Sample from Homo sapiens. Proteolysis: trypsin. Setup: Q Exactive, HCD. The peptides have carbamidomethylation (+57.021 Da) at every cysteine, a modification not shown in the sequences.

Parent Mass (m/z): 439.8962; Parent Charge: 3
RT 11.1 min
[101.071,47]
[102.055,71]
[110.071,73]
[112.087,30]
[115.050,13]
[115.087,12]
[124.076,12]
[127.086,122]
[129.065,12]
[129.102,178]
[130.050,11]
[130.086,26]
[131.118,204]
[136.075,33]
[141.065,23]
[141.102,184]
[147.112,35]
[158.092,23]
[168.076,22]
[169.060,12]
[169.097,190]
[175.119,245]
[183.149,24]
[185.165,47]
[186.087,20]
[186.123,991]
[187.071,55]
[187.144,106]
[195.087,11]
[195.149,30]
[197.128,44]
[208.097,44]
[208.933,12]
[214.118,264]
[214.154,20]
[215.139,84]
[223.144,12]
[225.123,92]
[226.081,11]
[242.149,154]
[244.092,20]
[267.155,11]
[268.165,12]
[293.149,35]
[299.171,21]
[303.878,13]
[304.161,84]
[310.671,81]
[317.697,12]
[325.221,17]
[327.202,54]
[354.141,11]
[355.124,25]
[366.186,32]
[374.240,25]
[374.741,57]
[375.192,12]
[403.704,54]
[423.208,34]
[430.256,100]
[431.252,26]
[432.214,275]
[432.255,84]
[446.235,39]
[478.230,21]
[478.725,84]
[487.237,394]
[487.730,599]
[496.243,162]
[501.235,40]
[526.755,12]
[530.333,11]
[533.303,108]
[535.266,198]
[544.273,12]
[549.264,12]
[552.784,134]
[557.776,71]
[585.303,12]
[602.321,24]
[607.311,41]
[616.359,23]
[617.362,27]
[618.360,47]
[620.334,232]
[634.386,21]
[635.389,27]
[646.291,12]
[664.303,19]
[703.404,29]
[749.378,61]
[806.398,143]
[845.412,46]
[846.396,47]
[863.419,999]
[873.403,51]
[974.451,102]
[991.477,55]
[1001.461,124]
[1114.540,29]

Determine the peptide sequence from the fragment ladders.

The precursor ion at m/z 439.8962 carries charge 3+, so its neutral mass is 1316.667 Da.

Series: y; read from: C-terminus; start: water plus a proton (19.018):
y1 175.119: +156.101 = R
y2 304.161: +129.042 = E
y3 432.255: +128.094 = K
y4 533.303: +101.048 = T
y5 620.334: +87.031 = S
y6 749.378: +129.044 = E
y7 806.398: +57.020 = G
y8 863.419: +57.021 = G
y9 991.477: +128.058 = Q
How far from the last y ion to MH+? 326.20 = a stretch of undetermined residues

b ions: N-terminus first, starting mass one proton (1.007):
b2 214.118: +213.111 = a mass that would fit G + R, or N + V
b3 327.202: +113.084 = L/I

The steps fix [213.111 Da]LQGGESTKER, where a mass stands for residues that they leave open. L is written for L/I.

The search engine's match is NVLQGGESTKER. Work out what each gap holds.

- NV: calculated 213.111, observed 213.111
Peptide mass: 1316.668 Da (calculated).

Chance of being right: 99%
Matched peaks: 101.071 imm Q; 102.055 imm E; 112.087 imm R-NH3; 115.050 int(GG); 158.092 y1-NH3; 169.060 int(GE-H2O); 175.119 y1; 186.087 int(QG); 186.123 a2; 187.071 int(GE); 214.118 b2; 214.154 int(LQ-CO); 226.081 int(GGE-H2O); 242.149 int(LQ); 244.092 int(GGE); 267.155 y4²⁺; 299.171 int(LQG); 304.161 y2; 310.671 y5²⁺; 327.202 b3; 366.186 y6-H2O²⁺; 375.192 y6²⁺; 403.704 y7²⁺; 423.208 y8-H2O²⁺; 432.214 y8²⁺; 432.255 y3; 487.237 y9-H2O²⁺; 487.730 y9-NH3²⁺; 496.243 y9²⁺; 533.303 y4; 544.273 y10-NH3²⁺; 552.784 y10²⁺; 602.321 y11²⁺; 620.334 y5; 749.378 y6; 806.398 y7; 845.412 y8-H2O; 846.396 y8-NH3; 863.419 y8; 974.451 y9-NH3; 991.477 y9